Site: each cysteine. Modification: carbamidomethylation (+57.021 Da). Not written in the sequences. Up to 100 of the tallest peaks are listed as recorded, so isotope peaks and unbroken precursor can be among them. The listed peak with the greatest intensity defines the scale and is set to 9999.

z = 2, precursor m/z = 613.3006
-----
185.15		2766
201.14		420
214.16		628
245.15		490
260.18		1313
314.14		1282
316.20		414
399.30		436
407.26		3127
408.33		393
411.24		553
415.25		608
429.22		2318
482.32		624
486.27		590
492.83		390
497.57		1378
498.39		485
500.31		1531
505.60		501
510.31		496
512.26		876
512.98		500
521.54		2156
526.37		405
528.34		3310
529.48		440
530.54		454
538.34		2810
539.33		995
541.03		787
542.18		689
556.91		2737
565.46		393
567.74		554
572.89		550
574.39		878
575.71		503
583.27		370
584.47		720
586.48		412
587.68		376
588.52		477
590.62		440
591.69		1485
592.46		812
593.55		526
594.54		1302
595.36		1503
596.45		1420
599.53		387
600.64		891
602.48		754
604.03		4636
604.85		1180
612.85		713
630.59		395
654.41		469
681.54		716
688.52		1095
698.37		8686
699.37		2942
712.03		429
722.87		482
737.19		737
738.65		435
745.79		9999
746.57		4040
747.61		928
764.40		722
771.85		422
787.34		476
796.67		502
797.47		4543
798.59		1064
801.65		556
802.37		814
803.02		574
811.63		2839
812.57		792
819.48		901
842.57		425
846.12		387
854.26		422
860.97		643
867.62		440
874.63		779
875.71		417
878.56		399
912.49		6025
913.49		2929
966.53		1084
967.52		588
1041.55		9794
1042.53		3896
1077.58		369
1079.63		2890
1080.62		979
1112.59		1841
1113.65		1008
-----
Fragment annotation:
y2: 260.18
y3: 407.26
y4: 538.34
y5: 698.37
y6: 797.47
y6++: 399.30
y7: 912.49
y8: 1041.55
y8++: 521.54
y9: 1112.59
y9++: 556.91
b2: 185.15
b3: 314.14
b4: 429.22
b5: 528.34
b7: 819.48
b8: 966.53
b9: 1079.63
b4-H2O: 411.24
b5-H2O: 510.31
a5: 500.31
parent-H2O++: 604.03
y3 13C: 408.33
b5 13C: 529.48
y4 13C: 539.33
y5 13C: 699.37
y6 13C: 798.59
y7 13C: 913.49
b8 13C: 967.52
y8 13C: 1042.53
b9 13C: 1080.62
y9 13C: 1113.65
Possible peptides:
1. LAEDVCMFLK - 0.99
Modifications: only the fixed ones; Molecular formula: C54H88N12O16S2; Precursor mass error: -1.3 ppm; Matched intensity: 58%; Bond coverage: 9 of 9; Protein: LysM domain-containing protein (Tb05.45E22.300, Q57Z45); Neutral mass: 1224.587 Da

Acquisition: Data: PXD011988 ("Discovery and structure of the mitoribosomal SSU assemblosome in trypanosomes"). The specimen is from Trypanosoma brucei brucei TREU927. Conditions of this sample: strain: TREU927; material: affinity-purified mitoribosomal small subunit assembly intermediate. Cleaved with trypsin. Instrument for these spectra: LTQ Orbitrap Elite. Fragment m/z values are accurate only to about 0.5.